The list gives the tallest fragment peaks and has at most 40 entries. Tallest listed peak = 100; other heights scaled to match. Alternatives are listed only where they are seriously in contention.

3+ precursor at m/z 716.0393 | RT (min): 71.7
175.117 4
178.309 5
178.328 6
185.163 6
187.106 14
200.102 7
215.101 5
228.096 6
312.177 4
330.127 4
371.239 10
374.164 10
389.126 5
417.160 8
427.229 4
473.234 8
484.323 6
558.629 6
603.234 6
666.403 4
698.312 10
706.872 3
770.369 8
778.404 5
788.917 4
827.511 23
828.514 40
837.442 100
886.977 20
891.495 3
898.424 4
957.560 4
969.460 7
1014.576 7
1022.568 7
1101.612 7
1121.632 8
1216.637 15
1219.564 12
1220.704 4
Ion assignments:
175.117 → y1 +R
312.177 → y2 +H
666.403 → y5 +QLL
1022.568 → y8 +EQV
1121.632 → y9 +V
1220.704 → y10 +V
788.917 → y13^2 +AGC(nem)
837.442 → y14^2 +P
886.977 → y15^2 +V
374.164 → b4
473.234 → b5 +V
228.096 → b3-H2O
200.102 → int. AQ
Best match: SSAQVPAGC(nem)VVEQVQLLHR
Confidence in the match: 99%
Could also be: n/a
PTMs: N-ethylmaleimide on C9 | Molecular formula: C92H152N28O29S | Precursor mass error: -1.9 ppm | Intensity explained: 44% | Protein match: BY PROTMAP: gi|472585629|gb|EMS23180.1| phytase [Rhodosporidium toruloides NP11] gi|647400685|emb|CDR46354.1| RHTO0S12e03598g1_1 [Rhodosporidium toruloides] (FGENESH: predicted gene_14.117, A0A0K3CTY7) | Species: Rhodotorula toruloides | Measured neutral mass: 2145.096 Da
Likely also present: DVDSGEPVFLPVR (2+), giving b2 215.101, b3 330.127, y3 371.239, b4 417.160, y4 484.323, y7 827.511

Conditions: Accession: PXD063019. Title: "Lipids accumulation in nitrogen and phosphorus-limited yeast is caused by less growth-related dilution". The study's record names Yarrowia lipolytica and Rhodotorula toruloides. Peptides were produced with trypsin as the protease. Peptides were fragmented with HCD.